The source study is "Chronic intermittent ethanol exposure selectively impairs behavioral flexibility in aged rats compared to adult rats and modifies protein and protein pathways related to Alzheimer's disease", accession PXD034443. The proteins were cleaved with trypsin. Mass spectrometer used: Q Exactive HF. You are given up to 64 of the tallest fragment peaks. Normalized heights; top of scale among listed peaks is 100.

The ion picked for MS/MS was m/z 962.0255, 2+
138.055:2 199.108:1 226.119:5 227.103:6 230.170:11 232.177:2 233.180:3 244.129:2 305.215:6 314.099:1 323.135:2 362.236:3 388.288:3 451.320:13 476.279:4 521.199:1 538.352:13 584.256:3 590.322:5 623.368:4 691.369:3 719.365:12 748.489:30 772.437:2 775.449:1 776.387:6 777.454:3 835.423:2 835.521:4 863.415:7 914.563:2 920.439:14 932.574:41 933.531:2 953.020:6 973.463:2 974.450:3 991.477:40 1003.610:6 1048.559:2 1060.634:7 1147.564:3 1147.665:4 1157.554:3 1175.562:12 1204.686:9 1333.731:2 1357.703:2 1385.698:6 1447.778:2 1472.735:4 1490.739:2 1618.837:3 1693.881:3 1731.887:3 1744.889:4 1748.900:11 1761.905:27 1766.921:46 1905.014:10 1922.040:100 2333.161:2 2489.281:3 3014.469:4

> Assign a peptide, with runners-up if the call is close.
(tmtpro)-GNNEGSGAPSPLSK(tmtpro), high

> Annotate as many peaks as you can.
ion	m/z
internal-GAP	226.119
whole tag	305.215
b(1)	362.236
y(1)	451.320
b(2)	476.279
y(2)	538.352
b(3)	590.322
a(4)	691.369
b(4)	719.365
y(4)	748.489
b(5)	776.387
a(6)	835.423
y(5)	835.521
b(6)	863.415
y(6)-H2O	914.563
b(7)	920.439
y(6)	932.574
parent-H2O 2+	953.020
b(8)-H2O	973.463
b(8)-NH3	974.450
b(8)	991.477
y(7)	1003.610
y(8)	1060.634
a(10)	1147.564
y(9)	1147.665
b(10)-H2O	1157.554
b(10)	1175.562
y(10)	1204.686
y(11)	1333.731
a(12)	1357.703
b(12)	1385.698
y(12)	1447.778
b(13)	1472.735